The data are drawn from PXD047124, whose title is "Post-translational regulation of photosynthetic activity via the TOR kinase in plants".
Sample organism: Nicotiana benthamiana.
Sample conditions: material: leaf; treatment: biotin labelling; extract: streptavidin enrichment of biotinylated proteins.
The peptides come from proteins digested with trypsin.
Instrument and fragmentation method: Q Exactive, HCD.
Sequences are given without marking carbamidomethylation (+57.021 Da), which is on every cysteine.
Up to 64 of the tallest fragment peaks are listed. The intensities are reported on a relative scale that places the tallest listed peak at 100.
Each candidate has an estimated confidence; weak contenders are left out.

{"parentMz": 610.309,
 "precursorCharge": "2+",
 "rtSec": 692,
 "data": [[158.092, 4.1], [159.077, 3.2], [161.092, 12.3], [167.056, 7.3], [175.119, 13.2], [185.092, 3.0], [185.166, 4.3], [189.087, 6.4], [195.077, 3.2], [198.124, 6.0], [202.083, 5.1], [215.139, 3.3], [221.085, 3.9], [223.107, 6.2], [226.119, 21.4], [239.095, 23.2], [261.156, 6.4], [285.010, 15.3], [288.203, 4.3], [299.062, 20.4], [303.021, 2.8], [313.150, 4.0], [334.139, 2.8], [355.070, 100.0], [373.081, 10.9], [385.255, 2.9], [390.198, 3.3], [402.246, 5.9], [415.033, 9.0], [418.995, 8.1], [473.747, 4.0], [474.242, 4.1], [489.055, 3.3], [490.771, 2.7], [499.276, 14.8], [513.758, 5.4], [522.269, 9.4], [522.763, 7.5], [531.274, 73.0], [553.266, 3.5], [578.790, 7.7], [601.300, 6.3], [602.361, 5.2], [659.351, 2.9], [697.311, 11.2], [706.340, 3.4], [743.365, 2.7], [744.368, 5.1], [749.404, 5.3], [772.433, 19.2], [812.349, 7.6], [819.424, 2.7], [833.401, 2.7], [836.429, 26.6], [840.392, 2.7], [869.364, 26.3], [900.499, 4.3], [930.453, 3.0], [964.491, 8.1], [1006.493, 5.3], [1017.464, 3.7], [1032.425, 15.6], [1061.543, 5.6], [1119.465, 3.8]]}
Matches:
- ASPQSM(+15.99)TVQVR - high
Modifications: oxidation on M6; Chemical formula: C49H86N16O18S; Share of listed intensity explained: 34%; Measured neutral mass: 1218.603 Da
Peak assignments: 158.092 (y(1)-NH3) | 159.077 (b(2)) | 175.119 (y(1)) | 313.150 (internal SPQ) | 402.246 (y(3)) | 473.747 (y(8)-H2O++) | 499.276 (y(9)-CH4SO++) | 522.269 (y(9)-H2O++) | 522.763 (y(9)-NH3++) | 531.274 (y(9)++) | 601.300 (parent-H2O++) | 602.361 (y(5)) | 749.404 (y(6)) | 772.433 (y(7)-CH4SO) | 836.429 (y(7)) | 964.491 (y(8)) | 1061.543 (y(9))
Likely also present: TSYGDSGYENK [z=2] - 189.087 (b(2)) | 261.156 (y(2)) | 390.198 (y(3)) | 553.266 (y(4)) | 697.311 (y(6)) | 869.364 (y(8)) | 1032.425 (y(9)) | 1119.465 (y(10))